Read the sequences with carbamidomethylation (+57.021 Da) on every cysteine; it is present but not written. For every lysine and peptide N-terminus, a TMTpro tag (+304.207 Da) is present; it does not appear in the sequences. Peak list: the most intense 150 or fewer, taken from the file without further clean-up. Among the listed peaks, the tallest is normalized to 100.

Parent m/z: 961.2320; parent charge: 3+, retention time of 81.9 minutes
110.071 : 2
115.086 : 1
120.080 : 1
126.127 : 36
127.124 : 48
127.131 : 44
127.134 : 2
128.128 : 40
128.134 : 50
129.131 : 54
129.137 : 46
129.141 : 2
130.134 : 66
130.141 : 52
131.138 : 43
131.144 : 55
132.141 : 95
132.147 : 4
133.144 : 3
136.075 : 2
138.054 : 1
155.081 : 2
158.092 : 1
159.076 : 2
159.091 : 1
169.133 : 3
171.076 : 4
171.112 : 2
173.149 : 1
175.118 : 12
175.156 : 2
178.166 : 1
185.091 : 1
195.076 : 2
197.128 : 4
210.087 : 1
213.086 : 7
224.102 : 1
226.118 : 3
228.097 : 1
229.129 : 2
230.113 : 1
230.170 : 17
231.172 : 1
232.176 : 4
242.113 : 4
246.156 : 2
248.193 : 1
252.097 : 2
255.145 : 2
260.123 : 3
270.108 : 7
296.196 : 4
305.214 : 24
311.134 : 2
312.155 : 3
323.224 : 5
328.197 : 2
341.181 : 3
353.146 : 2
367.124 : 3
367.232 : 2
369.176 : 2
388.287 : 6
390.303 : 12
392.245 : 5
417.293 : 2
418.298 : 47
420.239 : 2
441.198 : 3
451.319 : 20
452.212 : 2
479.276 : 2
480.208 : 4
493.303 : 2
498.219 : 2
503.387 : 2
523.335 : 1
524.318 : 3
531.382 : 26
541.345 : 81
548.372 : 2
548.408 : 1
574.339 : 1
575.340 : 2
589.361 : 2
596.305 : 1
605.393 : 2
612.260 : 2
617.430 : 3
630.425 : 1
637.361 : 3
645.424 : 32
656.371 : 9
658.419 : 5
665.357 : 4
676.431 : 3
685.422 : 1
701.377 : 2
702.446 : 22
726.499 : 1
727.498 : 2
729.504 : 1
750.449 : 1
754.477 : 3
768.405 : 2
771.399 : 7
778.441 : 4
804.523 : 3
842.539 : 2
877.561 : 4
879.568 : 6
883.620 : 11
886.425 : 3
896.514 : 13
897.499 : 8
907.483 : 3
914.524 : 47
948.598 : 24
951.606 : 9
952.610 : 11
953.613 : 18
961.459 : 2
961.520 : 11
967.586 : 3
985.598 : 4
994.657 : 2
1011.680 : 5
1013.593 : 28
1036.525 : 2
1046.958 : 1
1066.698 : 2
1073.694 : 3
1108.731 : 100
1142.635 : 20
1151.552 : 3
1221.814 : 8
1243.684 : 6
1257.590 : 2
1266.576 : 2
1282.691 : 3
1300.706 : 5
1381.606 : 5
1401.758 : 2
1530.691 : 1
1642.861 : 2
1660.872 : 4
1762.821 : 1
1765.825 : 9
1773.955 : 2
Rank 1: LLNGPDVETGTSTAIPQKK [0.99]
Modified residues: only the fixed ones | Bonds covered: 15 of 18 | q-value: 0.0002 | Protein's organism: Mus musculus
Identified fragments: 126.127 reporter ion, 127.124 reporter ion, 127.131 reporter ion, 127.134 reporter ion, 128.128 reporter ion, 128.134 reporter ion, 129.131 reporter ion, 129.137 reporter ion, 129.141 reporter ion, 130.134 reporter ion, 130.141 reporter ion, 131.138 reporter ion, 131.144 reporter ion, 132.141 reporter ion, 132.147 reporter ion, 133.144 reporter ion, 155.081 internal GP, 159.076 internal TG, 185.091 internal PD-CO, 213.086 internal PD, 226.118 internal PQ, 242.113 internal TGT-H2O, 260.123 internal TGT, 270.108 internal GPD, 305.214 tag ion, 312.155 internal PDV, 369.176 internal GPDV, 390.303 a1, 418.298 b1, 441.198 internal PDVE, 451.319 y1, 503.387 a2, 531.382 b2, 617.430 a3, 645.424 b3, 658.419 internal PQK, 685.422 b4-NH3, 702.446 b4, 883.620 y2, 896.514 b6-H2O, 897.499 b6-NH3, 914.524 b6, 985.598 a7, 994.657 y3-NH3, 1011.680 y3, 1013.593 b7, 1108.731 y4, 1142.635 b8, 1221.814 y5, 1243.684 b9, 1282.691 b10-H2O, 1300.706 b10, 1401.758 b11, 1642.861 b14-H2O, 1660.872 b14, 1773.955 b15
Apparently also in the isolation window: SSWLEEDDDPVVAR, charge 2, m/z 961.48; its peaks: 175.118 y1, 246.156 y2, 479.276 b2, 541.345 y5, 656.371 y6, 665.357 b3, 771.399 y7, 778.441 b4, 886.425 y8, 907.483 b5, 1036.525 b6, 1151.552 b7, 1257.590 y11, 1266.576 b8, 1381.606 b9

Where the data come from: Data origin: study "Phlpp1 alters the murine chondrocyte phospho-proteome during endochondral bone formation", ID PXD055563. Material from Mus musculus was analysed. Experimental condition: material: chondrocytes; extract: total protein (unenriched); fraction: 01. The peptides come from proteins digested with trypsin. MS used: Orbitrap Fusion Lumos.